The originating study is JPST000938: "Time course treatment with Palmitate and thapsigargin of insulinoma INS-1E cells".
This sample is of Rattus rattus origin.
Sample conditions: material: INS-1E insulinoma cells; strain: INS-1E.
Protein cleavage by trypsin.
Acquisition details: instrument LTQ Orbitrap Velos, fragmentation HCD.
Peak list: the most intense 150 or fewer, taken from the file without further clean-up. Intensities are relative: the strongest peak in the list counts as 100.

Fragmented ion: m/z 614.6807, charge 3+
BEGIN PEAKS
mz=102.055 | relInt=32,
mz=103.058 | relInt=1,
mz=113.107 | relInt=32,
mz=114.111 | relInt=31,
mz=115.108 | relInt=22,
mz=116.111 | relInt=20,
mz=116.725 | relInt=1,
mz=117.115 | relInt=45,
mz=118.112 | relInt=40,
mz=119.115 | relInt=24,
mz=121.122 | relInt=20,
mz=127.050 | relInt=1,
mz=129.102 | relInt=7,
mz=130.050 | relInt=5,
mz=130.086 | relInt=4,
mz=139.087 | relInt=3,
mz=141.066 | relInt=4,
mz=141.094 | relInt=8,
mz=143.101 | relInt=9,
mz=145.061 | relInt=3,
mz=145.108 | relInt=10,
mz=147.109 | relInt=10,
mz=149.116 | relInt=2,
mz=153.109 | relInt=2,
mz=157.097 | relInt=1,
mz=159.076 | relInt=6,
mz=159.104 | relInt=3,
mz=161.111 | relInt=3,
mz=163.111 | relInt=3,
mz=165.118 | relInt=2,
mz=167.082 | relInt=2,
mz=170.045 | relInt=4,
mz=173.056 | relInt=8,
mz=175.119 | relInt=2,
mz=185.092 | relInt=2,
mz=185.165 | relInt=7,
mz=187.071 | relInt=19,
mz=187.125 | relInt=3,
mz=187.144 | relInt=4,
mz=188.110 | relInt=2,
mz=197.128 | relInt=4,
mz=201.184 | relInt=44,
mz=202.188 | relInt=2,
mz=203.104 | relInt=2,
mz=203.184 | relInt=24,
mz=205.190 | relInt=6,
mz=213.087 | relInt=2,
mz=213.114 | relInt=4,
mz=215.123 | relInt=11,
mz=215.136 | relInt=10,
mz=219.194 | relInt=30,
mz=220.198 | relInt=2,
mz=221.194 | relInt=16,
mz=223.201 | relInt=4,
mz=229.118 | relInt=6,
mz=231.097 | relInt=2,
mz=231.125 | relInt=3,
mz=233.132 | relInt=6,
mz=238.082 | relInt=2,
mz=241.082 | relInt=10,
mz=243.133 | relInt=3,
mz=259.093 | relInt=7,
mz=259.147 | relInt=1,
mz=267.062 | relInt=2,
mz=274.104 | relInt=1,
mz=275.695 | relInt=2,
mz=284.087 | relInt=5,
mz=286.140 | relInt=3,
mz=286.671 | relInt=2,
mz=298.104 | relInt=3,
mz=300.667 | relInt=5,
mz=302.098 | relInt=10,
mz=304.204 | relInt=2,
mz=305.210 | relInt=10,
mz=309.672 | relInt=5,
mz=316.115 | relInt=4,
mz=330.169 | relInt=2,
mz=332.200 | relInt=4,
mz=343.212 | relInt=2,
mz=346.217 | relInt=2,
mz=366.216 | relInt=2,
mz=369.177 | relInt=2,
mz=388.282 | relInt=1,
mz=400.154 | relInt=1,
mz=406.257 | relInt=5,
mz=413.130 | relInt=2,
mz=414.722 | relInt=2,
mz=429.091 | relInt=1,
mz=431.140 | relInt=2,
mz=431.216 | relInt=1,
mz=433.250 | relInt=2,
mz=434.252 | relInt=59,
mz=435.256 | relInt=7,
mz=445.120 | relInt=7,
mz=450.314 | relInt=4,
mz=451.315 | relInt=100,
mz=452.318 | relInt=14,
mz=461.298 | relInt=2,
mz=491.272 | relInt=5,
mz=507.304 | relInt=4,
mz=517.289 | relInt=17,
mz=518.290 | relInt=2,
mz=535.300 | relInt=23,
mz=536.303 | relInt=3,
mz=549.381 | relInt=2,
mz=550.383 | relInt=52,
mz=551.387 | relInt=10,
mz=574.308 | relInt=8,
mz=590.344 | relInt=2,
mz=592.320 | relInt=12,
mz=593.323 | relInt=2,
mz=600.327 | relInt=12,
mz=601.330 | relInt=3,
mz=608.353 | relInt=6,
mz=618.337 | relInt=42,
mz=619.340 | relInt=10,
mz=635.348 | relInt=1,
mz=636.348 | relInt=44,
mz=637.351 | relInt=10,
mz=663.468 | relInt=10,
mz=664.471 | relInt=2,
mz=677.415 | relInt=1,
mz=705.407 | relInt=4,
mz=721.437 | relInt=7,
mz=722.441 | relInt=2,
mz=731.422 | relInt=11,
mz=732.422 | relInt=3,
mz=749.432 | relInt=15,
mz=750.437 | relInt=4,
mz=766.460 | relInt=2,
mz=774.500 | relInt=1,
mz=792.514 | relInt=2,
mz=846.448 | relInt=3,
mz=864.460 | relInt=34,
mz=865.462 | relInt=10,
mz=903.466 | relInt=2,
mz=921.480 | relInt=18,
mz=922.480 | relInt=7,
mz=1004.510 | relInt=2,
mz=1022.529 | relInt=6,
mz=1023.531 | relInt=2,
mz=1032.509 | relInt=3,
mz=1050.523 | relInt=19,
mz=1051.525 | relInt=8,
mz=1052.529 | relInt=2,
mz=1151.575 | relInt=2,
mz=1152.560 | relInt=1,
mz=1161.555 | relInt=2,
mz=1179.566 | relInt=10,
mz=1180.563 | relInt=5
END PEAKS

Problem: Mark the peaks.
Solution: 451.32 = y1; 550.38 = y2; 275.70 = y2++; 663.47 = y3; 792.51 = y4; 434.25 = b1; 535.30 = b2; 636.35 = b3; 749.43 = b4; 864.46 = b5; 921.48 = b6; 1050.52 = b7; 1179.57 = b8; 774.50 = y4-H2O; 517.29 = b2-H2O; 618.34 = b3-H2O; 731.42 = b4-H2O; 846.45 = b5-H2O; 903.47 = b6-H2O; 1032.51 = b7-H2O; 1161.56 = b8-H2O; 406.26 = a1; 507.30 = a2; 608.35 = a3; 721.44 = a4; 1022.53 = a7; 1151.58 = a8; 145.06 = int DG-CO; 159.08 = int GE-CO; 173.06 = int DG; 185.09 = int TT-H2O; 187.07 = int GE; 187.14 = int TI-CO; 197.13 = int TI-H2O; 203.10 = int TT; 215.14 = int TI; 229.12 = int ID; 231.10 = int EE-CO; 241.08 = int EE-H2O; 243.13 = int EL; 259.09 = int EE; 284.09 = int DGE-H2O; 286.14 = int IDG; 298.10 = int GEE-H2O; 302.10 = int DGE; 316.12 = int GEE; 330.17 = int TID; 431.14 = int DGEE; 431.22 = int TTID; 102.06 = immonium E; 305.21 = cleaved tag; 113.11 = tag reporter; 114.11 = tag reporter; 115.11 = tag reporter; 116.11 = tag reporter; 117.12 = tag reporter; 118.11 = tag reporter; 119.12 = tag reporter; 121.12 = tag reporter; 103.06 = immonium E 13C; 435.26 = b1 13C; 452.32 = y1 13C; 518.29 = b2-H2O 13C; 536.30 = b2 13C; 551.39 = y2 13C; 619.34 = b3-H2O 13C; 637.35 = b3 13C; 664.47 = y3 13C; 722.44 = a4 13C; 732.42 = b4-H2O 13C; 750.44 = b4 13C; 865.46 = b5 13C; 922.48 = b6 13C; 1023.53 = a7 13C; 1051.53 = b7 13C; 1052.53 = b7 13C2; 1152.56 = a8 13C; 1180.56 = b8 13C

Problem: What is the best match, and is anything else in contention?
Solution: [iTRAQ8plex]-ETTIDGEELVK[iTRAQ8plex] 99%

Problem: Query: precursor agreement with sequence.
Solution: Calculated m/z: 614.6821; error: -2.2 ppm.

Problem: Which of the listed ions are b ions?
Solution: b1, b2, b3, b4, b5, b6, b7 and b8.

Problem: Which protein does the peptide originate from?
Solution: Kinesin family member 11 (Kif11, A0ABK0LIN8, Rattus norvegicus), residues 321 to 331 (shared; other genes: 2).

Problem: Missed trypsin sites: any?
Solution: Missed cleavages: none.